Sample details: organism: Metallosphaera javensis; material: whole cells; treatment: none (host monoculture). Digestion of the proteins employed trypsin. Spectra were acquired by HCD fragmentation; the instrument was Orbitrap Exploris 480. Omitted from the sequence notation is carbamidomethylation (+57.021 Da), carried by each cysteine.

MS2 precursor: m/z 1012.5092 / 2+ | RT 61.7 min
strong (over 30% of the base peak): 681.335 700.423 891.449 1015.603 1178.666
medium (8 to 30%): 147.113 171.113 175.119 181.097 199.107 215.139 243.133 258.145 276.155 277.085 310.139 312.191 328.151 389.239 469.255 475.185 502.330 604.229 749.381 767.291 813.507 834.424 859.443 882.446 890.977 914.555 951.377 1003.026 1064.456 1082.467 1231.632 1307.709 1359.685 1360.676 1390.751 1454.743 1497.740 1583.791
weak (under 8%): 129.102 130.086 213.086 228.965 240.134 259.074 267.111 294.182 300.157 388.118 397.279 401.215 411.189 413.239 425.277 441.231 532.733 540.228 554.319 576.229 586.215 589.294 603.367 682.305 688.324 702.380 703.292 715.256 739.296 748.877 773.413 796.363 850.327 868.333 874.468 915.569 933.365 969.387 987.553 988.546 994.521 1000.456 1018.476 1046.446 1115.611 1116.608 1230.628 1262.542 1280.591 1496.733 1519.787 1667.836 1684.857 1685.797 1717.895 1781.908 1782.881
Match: LEPTEM[Oxidation]EYTTLPTLIEK (prob. 0.99)
Calculated mass: 2023.0071 Da; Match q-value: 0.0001; Measured neutral mass: 2023.004 Da
Peak labels: 129.102 [y1-H2O], 130.086 [y1-NH3], 147.113 [y1], 171.113 [internal PT-CO], 181.097 [internal PT-H2O], 199.107 [internal PT], 215.139 [a2], 243.133 [b2], 258.145 [y2-H2O], 259.074 [internal EM[Oxidation]-H2O], 276.155 [y2], 277.085 [internal EM[Oxidation]], 310.139 [internal EPT-H2O], 312.191 [a3], 328.151 [internal EPT], 389.239 [y3], 413.239 [a4], 425.277 [internal LPTL], 441.231 [b4], 475.185 [internal PTEM[Oxidation]], 554.319 [internal PTLIE], 603.367 [y5], 604.229 [internal PTEM[Oxidation]E], 700.423 [y6], 767.291 [internal PTEM[Oxidation]EY], 813.507 [y7], 859.443 [y15-CH4SO++], 882.446 [y15-H2O++], 891.449 [y15++], 914.555 [y8], 1015.603 [y9], 1178.666 [y10], 1307.709 [y11], 1390.751 [y12-CH4SO], 1454.743 [y12], 1519.787 [y13-CH4SO], 1583.791 [y13], 1684.857 [b15-CH4SO], 1717.895 [y15-CH4SO]